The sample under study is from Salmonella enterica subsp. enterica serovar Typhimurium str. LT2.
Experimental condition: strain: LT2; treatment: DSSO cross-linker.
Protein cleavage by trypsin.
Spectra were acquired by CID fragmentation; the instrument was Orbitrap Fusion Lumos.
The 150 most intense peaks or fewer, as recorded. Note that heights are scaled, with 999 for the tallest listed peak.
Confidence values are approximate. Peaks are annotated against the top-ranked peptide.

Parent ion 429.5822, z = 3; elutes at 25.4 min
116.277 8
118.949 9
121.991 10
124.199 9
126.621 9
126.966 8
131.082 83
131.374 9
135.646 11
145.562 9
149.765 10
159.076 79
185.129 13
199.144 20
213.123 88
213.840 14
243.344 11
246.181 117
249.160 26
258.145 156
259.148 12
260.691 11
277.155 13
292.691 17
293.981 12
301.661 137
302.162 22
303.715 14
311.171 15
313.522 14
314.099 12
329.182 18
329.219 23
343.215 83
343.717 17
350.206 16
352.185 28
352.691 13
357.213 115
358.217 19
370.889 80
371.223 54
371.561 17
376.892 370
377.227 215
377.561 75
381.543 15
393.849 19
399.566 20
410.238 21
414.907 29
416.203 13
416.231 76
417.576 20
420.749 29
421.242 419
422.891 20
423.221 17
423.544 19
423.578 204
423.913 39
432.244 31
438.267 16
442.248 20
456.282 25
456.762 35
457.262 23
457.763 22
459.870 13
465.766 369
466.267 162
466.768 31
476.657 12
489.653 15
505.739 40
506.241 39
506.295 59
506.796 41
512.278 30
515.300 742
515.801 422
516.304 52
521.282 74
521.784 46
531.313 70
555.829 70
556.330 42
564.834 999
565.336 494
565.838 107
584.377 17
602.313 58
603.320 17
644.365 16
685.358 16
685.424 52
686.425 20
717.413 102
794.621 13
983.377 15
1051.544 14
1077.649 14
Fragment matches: 246.181 y2 +VK, 602.313 y6, 301.661 y6(2+), 352.185 y7(2+) +T, 416.231 y8(2+) +K, 465.766 y9(2+) +V, 515.300 y10(2+) +V, 564.834 y11(2+) +V, 376.892 y11(3+), 159.076 b2 +SA, 258.145 b3 +V, 357.213 b4 +V, 456.282 b5 +V, 584.377 b6 +K, 292.691 b6(2+), 685.424 b7 +T, 343.215 b7(2+), 521.282 b11(2+), 685.358 y7-18, 456.762 y9-18(2+), 506.295 y10-18(2+), 555.829 y11-18(2+), 438.267 b5-18, 512.278 b11-18(2+), 131.082 a2, 329.219 a4, 423.578 precursor-18(3+), 199.144 internal VV, 259.148 b3 13C, 302.162 y6(2+) 13C, 343.717 b7(2+) 13C, 358.217 b4 13C, 377.227 y11(3+) 13C, 377.561 y11(3+) 13C2, 423.913 precursor-18(3+) 13C, 457.262 y9-18(2+) 13C, 457.763 y9-18(2+) 13C2, 466.267 y9(2+) 13C, 466.768 y9(2+) 13C2, 506.796 y10-18(2+) 13C, 515.801 y10(2+) 13C, 516.304 y10(2+) 13C2, 521.784 b11(2+) 13C, 556.330 y11-18(2+) 13C, 565.336 y11(2+) 13C, 565.838 y11(2+) 13C2, 603.320 y6 13C, 686.425 b7 13C
Suggested sequence: SAVVVKTPSGDVK
P(correct): 99%
Mods: none
Elemental formula: C56H99N15O19
Error: +0.5 ppm
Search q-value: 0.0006
Stretches of unproven order: S1-A2, P8-D11, V12-K13